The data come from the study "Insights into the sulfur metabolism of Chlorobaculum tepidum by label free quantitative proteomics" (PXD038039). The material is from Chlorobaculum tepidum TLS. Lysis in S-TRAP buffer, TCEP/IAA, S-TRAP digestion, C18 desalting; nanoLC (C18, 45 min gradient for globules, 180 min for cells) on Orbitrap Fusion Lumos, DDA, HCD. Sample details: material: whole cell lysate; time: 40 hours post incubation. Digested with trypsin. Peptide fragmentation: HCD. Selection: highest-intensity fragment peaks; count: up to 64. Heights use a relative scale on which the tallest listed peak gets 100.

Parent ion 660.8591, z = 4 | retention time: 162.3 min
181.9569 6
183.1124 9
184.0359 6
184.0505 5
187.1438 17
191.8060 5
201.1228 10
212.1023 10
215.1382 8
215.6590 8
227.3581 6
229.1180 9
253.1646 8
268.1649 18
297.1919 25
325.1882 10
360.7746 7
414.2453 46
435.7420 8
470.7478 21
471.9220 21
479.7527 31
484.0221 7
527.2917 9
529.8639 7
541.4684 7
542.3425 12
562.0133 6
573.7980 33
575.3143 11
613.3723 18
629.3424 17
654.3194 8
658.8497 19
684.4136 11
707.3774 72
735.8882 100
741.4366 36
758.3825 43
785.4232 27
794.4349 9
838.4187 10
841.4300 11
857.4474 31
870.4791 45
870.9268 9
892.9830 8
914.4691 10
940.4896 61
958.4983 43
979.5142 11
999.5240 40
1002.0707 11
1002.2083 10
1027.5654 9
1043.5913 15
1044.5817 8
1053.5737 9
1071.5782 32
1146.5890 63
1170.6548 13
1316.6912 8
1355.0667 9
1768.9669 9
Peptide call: LRFPDEVTLVGPGIFEEGAAKPAAR
Confidence in the match: confident
Molecular formula: C120H190N32O35
Calculated mass: 2639.4071 Da
Mass error: +0.1 ppm
Share of listed intensity explained: 82%
Backbone bonds with an ion: 16 of 24
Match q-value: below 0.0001
Marked peaks: 414.2453 y4 | 542.3425 y5 | 613.3723 y6 | 684.4136 y7 | 741.4366 y8 | 870.4791 y9 | 435.7420 y9(2+) | 999.5240 y10 | 1146.5890 y11 | 573.7980 y11(2+) | 1316.6912 y13 | 658.8497 y13(2+) | 707.3774 y14(2+) | 471.9220 y14(3+) | 735.8882 y15(2+) | 785.4232 y16(2+) | 629.3424 b5 | 758.3825 b6 | 857.4474 b7 | 958.4983 b8 | 479.7527 b8(2+) | 1071.5782 b9 | 1170.6548 b10 | 253.1646 b2-NH3 | 940.4896 b8-H2O | 470.7478 b8-H2O(2+) | 1053.5737 b9-H2O | 527.2917 b9-H2O(2+) | 1043.5913 a9 | 183.1124 internal VT-H2O | 187.1438 internal TL-CO | 201.1228 internal VT | 212.1023 internal GPG | 215.1382 internal TL | 229.1180 internal EV | 268.1649 internal PGI | 297.1919 internal AKP | 325.1882 internal GPGI